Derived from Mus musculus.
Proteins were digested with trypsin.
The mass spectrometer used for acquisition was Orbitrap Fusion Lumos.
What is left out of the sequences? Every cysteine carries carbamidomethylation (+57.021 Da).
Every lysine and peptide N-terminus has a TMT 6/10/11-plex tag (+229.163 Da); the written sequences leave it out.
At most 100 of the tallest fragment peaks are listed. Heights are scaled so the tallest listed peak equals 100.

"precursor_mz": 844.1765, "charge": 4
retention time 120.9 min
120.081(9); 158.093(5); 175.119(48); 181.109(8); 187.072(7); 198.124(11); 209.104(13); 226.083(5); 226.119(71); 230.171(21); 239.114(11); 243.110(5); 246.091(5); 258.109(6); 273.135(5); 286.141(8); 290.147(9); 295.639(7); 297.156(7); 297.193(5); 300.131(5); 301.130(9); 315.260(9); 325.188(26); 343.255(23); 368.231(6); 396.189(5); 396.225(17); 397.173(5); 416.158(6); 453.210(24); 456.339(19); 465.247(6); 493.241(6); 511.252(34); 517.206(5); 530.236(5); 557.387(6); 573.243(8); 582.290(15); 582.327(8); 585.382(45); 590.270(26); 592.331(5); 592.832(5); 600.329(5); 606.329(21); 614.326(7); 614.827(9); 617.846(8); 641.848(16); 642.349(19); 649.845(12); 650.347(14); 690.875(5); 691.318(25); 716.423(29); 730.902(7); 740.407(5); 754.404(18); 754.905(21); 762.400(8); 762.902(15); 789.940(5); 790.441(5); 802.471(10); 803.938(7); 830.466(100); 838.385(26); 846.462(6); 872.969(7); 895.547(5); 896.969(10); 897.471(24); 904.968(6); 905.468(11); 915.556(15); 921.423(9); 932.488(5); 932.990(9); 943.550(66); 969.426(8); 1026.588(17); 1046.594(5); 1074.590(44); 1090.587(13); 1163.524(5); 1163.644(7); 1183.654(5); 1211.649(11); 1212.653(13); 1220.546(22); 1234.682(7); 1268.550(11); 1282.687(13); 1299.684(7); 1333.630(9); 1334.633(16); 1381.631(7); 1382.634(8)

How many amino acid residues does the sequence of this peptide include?
Length: 27 residues.

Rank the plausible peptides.
LLEMNLMHAPQVADAILGNQM(ox)FTHYDR
Conf.: good, 95%

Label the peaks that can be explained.
175.119	y1
290.147	y2
453.210	y3
590.270	y4
295.639	y4^2+
691.318	y5
838.385	y6
343.255	b1
456.339	b2
585.382	b3
716.423	b4
830.466	b5
943.550	b6
1074.590	b7
1211.649	b8
606.329	b8^2+
1282.687	b9
641.848	b9^2+
754.404	b11^2+
803.938	b12^2+
896.969	b14^2+
932.488	b15^2+
158.093	y1-17
573.243	y4-17
921.423	y7-64
1163.524	y9-64
1220.546	y10-64
1333.630	y11-64
315.260	a1
557.387	a3
802.471	a5
915.556	a6
1046.594	a7
1183.654	a8
181.109	internal-HA-28
187.072	internal-AD
198.124	internal-PQ-28
209.104	internal-HA
226.119	internal-PQ
239.114	internal-TH
243.110	internal-NQ
246.091	internal-MN
258.109	internal-ADA
273.135	internal-HY-28
286.141	internal-VAD
297.156	internal-APQ
300.131	internal-GNQ
301.130	internal-HY
325.188	internal-PQV
396.225	internal-APQV
416.158	internal-HYD
511.252	internal-PQVAD
517.206	internal-THYD
582.290	internal-PQVADA
120.081	imm. F
230.171	tag ion
642.349	b9^2+ isotope
754.905	b11^2+ isotope
932.990	b15^2+ isotope
1212.653	b8 isotope

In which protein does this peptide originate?
Clathrin heavy chain 1 (Cltc, Q68FD5), residues 584 to 610 (other genes whose proteins hold it: 1).

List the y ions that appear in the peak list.
y1, y2, y3, y4, y5 and y6.